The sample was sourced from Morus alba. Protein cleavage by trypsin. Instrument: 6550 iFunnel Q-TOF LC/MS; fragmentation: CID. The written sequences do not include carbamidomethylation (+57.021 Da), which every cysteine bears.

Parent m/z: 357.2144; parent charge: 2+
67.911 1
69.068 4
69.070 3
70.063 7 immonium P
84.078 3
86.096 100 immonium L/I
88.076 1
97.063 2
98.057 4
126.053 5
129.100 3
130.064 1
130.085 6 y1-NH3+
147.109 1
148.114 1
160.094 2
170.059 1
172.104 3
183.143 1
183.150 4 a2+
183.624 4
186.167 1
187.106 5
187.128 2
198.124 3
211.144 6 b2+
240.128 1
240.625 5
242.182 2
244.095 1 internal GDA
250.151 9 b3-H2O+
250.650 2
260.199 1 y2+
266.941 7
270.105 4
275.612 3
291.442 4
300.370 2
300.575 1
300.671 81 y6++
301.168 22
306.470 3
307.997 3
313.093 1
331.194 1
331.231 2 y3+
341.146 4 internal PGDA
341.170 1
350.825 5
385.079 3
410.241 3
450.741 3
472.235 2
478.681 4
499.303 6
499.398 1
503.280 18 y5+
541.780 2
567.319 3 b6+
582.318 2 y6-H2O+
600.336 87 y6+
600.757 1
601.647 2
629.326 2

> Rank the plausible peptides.
IPGDALK
ID confidence: probable

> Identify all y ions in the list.
y2, y3, y5 and y6.